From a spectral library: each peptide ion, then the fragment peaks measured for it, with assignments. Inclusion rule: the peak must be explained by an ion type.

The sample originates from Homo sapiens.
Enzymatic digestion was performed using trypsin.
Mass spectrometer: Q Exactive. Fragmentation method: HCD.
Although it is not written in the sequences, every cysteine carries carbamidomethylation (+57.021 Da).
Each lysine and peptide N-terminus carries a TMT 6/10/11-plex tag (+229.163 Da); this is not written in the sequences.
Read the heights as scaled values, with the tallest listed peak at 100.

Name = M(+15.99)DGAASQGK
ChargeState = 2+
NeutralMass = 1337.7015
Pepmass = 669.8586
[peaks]
230.171 = 42.9 intact tag
376.277 = 7.3 y1
415.248 = 2.1 y7-H2O(2+)
428.236 = 11.6 b2-CH4SO
433.297 = 10.5 y2
556.295 = 6.6 b4-CH4SO
561.355 = 4.3 y3
627.330 = 5.6 b5-CH4SO
637.860 = 100.0 precursor-CH4SO(2+)
648.389 = 8.5 y4
660.863 = 1.5 precursor-H2O(2+)
714.361 = 1.7 b6-CH4SO
719.421 = 3.8 y5
790.458 = 2.1 y6
842.421 = 2.0 b7-CH4SO
847.486 = 15.6 y7
962.503 = 5.3 y8
END
Est. probability: 99%

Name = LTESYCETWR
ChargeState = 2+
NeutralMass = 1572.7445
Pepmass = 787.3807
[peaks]
133.043 = 4.6 C(cam) immonium
136.076 = 8.9 Y immonium
158.093 = 4.7 y1-NH3
159.092 = 14.9 W immonium
175.119 = 20.4 y1
230.171 = 100.0 intact tag
315.260 = 15.8 a1
343.255 = 19.4 b1
344.176 = 5.3 y2-NH3
361.199 = 4.4 y2
444.303 = 6.7 b2
462.248 = 10.7 y3
573.346 = 8.2 b3
660.377 = 11.6 b4
795.443 = 3.6 a5
823.439 = 9.0 b5
955.471 = 3.3 a6
983.476 = 6.6 b6
1001.413 = 8.8 y7
1084.525 = 3.7 a7
1112.518 = 8.6 b7
1130.460 = 5.2 y8
1195.564 = 3.4 b8-H2O
1196.572 = 3.7 b8-H2O isotope
1213.558 = 5.4 b8
1231.504 = 13.4 y9
1399.629 = 4.5 b9
END
Est. probability: 99%

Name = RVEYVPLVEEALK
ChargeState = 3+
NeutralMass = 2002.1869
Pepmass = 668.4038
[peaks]
102.056 = 27.9 E immonium
136.076 = 14.5 Y immonium
230.171 = 54.7 intact tag
376.277 = 100.0 y1
438.763 = 6.5 b5(2+)
487.289 = 13.3 b6(2+)
489.362 = 15.8 y2
543.832 = 11.7 b7(2+)
560.399 = 34.6 y3
689.444 = 6.3 y4
818.486 = 9.1 y5
876.517 = 7.9 b5
899.547 = 6.0 y6-H2O
END
Est. probability: 98%

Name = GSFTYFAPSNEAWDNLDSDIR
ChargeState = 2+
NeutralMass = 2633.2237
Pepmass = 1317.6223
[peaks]
120.081 = 5.3 F immonium
175.119 = 23.5 y1
230.171 = 43.6 intact tag
271.177 = 6.5 y2-NH3
287.193 = 6.3 b1
288.204 = 100.0 y2
346.230 = 5.7 a2
374.224 = 15.1 b2
490.262 = 28.3 y4
493.302 = 12.3 a3
521.294 = 19.1 b3
604.326 = 5.2 b4-H2O
622.342 = 33.6 b4
757.409 = 16.2 a5
785.404 = 43.0 b5
815.393 = 5.2 y7-NH3
832.417 = 40.4 y7
904.479 = 21.0 a6
932.474 = 47.6 b6
947.438 = 5.2 y8
975.509 = 7.2 a7
1003.511 = 45.1 b7
1204.568 = 8.8 y10
1631.731 = 27.0 y14
END
Est. probability: 99%